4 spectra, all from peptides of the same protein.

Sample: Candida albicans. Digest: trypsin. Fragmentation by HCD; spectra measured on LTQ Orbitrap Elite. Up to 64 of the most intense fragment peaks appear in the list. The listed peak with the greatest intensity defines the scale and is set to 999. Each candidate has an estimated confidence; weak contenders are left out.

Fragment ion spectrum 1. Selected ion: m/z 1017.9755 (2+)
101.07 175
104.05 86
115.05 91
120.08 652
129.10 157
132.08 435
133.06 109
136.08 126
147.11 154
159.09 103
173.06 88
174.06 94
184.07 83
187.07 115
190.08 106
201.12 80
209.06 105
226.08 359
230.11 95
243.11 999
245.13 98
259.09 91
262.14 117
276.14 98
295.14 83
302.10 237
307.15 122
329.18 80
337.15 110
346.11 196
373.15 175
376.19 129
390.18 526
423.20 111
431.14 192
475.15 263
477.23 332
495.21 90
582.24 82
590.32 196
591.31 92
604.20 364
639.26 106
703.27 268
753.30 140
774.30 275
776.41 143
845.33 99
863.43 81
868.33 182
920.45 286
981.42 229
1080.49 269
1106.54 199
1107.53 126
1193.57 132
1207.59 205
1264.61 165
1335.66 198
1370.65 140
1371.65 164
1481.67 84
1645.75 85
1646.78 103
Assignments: 147.11 y1 +K | 262.14 y2 +D | 477.23 y4 +TN | 590.32 y5 +L | 776.41 y6 +W | 863.43 y7 +S | 920.45 y8 +G | 1106.54 y9 +W | 1207.59 y10 +T | 1370.65 y11 +Y | 243.11 b2 +NQ | 390.18 b3 +F | 129.10 y1-H2O | 1481.67 y12-NH3 | 226.08 b2-NH3 | 373.15 b3-NH3 | 276.14 internal-QF | 295.14 internal-FF | 329.18 internal-LTN | 423.20 internal-QFF | 101.07 imm. Q | 120.08 imm. F | 136.08 imm. Y | 159.09 imm. W | 1371.65 y11 13C
ID: NQFFQYTWGSWLTNDK, 99%

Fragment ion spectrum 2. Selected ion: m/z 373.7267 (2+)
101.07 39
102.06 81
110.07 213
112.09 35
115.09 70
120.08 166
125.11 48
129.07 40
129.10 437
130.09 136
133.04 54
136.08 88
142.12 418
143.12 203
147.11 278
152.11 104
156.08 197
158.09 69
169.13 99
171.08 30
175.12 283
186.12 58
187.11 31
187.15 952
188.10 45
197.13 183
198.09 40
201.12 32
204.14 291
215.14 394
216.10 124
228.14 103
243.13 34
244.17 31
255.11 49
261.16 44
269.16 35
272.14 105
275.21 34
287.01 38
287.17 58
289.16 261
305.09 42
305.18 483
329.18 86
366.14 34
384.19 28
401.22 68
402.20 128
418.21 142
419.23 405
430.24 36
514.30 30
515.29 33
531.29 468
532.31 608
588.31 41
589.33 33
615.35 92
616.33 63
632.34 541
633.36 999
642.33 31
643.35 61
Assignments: 147.11 y1 +K | 204.14 y2 +G | 305.18 y3 +T | 419.23 y4 +N | 532.31 y5 +L | 633.36 y6 +T | 215.14 b2 +IT | 129.10 y1-H2O | 130.09 y1-NH3 | 186.12 y2-H2O | 187.11 y2-NH3 | 287.17 y3-H2O | 402.20 y4-NH3 | 514.30 y5-H2O | 515.29 y5-NH3 | 615.35 y6-H2O | 616.33 y6-NH3 | 197.13 b2-H2O | 187.15 a2 | 188.10 internal-NT-CO | 198.09 internal-NT-H2O | 216.10 internal-NT | 228.14 internal-LN | 329.18 internal-TLN
ID: ITLNTGK, 99%

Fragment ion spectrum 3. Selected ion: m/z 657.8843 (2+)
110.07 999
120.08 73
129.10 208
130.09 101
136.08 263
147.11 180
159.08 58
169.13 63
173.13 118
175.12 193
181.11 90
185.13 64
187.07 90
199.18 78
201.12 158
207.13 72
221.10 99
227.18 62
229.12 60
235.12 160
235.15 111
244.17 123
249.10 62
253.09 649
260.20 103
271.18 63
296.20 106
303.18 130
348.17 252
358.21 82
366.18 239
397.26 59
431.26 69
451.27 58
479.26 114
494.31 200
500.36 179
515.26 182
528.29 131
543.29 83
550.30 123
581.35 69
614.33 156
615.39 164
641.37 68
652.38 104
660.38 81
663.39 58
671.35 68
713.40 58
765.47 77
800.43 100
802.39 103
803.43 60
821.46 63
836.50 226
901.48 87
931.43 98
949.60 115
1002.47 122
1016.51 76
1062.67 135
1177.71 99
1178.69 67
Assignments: 147.11 y1 +K | 260.20 y2 +I | 397.26 y3 +H | 494.31 y4 +P | 581.35 y5 +S | 652.38 y6 +A | 765.47 y7 +I | 836.50 y8 +A | 949.60 y9 +I | 1062.67 y10 +L | 1177.71 y11 +D | 253.09 b2 +HD | 366.18 b3 +L | 479.26 b4 +I | 550.30 b5 +A | 663.39 b6 +I | 821.46 b8 +AS | 528.29 b10(2+) +PH | 129.10 y1-H2O | 130.09 y1-NH3 | 348.17 b3-H2O | 451.27 a4 | 159.08 internal-AS | 185.13 internal-IA | 199.18 internal-LI-CO | 207.13 internal-PH-CO | 227.18 internal-LI | 229.12 internal-DL | 235.12 internal-PH | 110.07 imm. H
ID: HDLIAIASPHIK, 99%
Apparently also in the isolation window: LSLAEMQANNPK (2+, m/z 658.34): 201.12 b2 | 244.17 y2 | 358.21 y3 | 543.29 y5 | 671.35 y6 | 802.39 y7 | 931.43 y8 | 1002.47 y9

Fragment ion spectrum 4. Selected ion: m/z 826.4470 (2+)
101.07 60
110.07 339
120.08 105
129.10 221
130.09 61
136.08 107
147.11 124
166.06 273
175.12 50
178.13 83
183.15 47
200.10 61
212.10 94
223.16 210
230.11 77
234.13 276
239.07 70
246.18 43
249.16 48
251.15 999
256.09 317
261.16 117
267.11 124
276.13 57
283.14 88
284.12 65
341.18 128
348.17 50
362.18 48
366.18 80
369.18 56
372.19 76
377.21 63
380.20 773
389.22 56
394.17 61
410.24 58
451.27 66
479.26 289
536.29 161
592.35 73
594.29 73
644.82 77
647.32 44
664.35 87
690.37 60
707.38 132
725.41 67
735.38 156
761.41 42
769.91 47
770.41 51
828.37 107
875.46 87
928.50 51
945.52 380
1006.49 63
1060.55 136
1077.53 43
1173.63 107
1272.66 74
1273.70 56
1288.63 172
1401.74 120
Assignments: 147.11 y1 +K | 261.16 y2 +N | 389.22 y3 +Q | 536.29 y4 +F | 664.35 y5 +Q | 735.38 y6 +A | 945.52 y8 +PI | 1060.55 y9 +D | 1173.63 y10 +I | 1401.74 y12 +EV | 769.91 y13(2+) +H | 251.15 b2 +LH | 380.20 b3 +E | 479.26 b4 +V | 592.35 b5 +I | 707.38 b6 +D | 129.10 y1-H2O | 130.09 y1-NH3 | 372.19 y3-NH3 | 647.32 y5-NH3 | 928.50 y8-NH3 | 362.18 b3-H2O | 223.16 a2 | 451.27 a4 | 200.10 internal-AQ | 267.11 internal-HE | 276.13 internal-QF | 348.17 internal-HEV-H2O | 366.18 internal-HEV | 410.24 internal-PIAQ | 101.07 imm. Q | 110.07 imm. H | 120.08 imm. F | 770.41 y13(2+) 13C
ID: LHEVIDPIAQFQNK, 99%

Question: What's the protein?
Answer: Altered inheritance of mitochondria protein 9, mitochondrial (AIM9, Q5A922).

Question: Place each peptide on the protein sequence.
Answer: NQFFQYTWGSWLTNDK (61-76), ITLNTGK (150-156), LHEVIDPIAQFQNK (241-254), HDLIAIASPHIK (490-501).

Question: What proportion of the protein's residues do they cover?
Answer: Out of 624 residues, 49; that is 8%.